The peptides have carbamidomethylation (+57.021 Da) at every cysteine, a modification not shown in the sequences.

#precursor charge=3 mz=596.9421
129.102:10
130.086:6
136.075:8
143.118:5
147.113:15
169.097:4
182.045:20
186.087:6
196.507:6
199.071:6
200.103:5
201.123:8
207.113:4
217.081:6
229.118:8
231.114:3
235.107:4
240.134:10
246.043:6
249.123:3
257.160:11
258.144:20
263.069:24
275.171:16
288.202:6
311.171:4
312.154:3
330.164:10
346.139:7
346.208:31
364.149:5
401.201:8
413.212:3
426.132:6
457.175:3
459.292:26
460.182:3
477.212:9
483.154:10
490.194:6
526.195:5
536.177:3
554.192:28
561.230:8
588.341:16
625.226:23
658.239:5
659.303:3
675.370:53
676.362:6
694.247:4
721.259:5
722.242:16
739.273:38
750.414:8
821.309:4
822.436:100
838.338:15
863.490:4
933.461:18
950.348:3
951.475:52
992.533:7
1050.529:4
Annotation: 147.113: y1, 275.171: y2, 346.208: y3, 459.292: y4, 588.341: y5, 675.370: y6, 822.436: y7, 951.475: y8, 263.069: b2, 426.132: b3, 483.154: b4, 554.192: b5, 625.226: b6, 739.273: b7, 838.338: b8, 129.102: y1-H2O, 130.086: y1-NH3, 257.160: y2-H2O, 258.144: y2-NH3, 933.461: y8-H2O, 199.071: b2-CH4SO, 490.194: b5-CH4SO, 536.177: b5-H2O, 561.230: b6-CH4SO, 721.259: b7-H2O, 722.242: b7-NH3, 821.309: b8-NH3, 950.348: b9-NH3, 526.195: a5, 186.087: internal AN, 200.103: internal AQ, 201.123: internal VE-CO, 207.113: internal FS-CO, 217.081: internal SE, 229.118: internal VE, 235.107: internal FS, 312.154: internal SEL-H2O, 330.164: internal SEL, 346.139: internal EFS-H2O, 364.149: internal EFS, 401.201: internal SELA, 136.075: imm Y
Putative peptide: DM(ox)YGAANVEFSELAQK, secure
Modified residues: oxidation on M2; Mass error: +0.5 ppm; Matched intensity: 84%; Protein match: C-1-tetrahydrofolate synthase, cytoplasmic (SMACR_06300, A0A8S9A023); Location: 1047-1062; Organism: Sordaria macrospora; Neutral mass: 1787.804 Da; Stretches of unproven order: D1-M2

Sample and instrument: organism=Sordaria macrospora. Recorded for this sample: strain: R19027 (wild type); genotype: wild type; genome: PRJNA391581; material: mycelium; time: 7 days; medium: BMM liquid medium; method: trypsin digestion, pH 8. Digest: trypsin.